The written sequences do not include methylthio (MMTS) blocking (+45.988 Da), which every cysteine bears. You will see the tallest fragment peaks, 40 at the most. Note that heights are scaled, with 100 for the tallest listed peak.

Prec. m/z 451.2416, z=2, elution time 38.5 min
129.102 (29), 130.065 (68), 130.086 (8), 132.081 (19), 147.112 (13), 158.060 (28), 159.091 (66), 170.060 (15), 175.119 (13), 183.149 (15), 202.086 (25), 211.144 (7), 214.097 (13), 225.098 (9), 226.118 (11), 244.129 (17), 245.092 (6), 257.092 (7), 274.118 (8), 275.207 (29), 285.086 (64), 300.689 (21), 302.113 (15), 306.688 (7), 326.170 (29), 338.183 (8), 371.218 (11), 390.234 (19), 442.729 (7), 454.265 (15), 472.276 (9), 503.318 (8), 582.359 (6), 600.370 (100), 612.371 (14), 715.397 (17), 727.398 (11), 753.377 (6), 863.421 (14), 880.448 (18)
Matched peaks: 129.102 = y1-H2O, 130.086 = y1-NH3, 147.112 = y1, 159.091 = immonium W, 274.118 = a2, 275.207 = y2, 300.689 = y5²⁺, 302.113 = b2, 326.170 = int(DPI), 390.234 = y3, 442.729 = p-NH3²⁺, 454.265 = int(PIDK), 503.318 = y4, 582.359 = y5-H2O, 600.370 = y5, 715.397 = y6
Peptide matches:
1. WDPIDKK: 0.99
Modifications: none
Chemical formula: C42H64N10O12
Mass error: -2.1 ppm
Explained intensity: 48%
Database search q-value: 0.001
Organism: Marchantia polymorpha
Stretches of unproven order: none

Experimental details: Source organism: Marchantia polymorpha. The protease used was trypsin. Spectra were acquired by HCD fragmentation; the instrument was Orbitrap Exploris 480.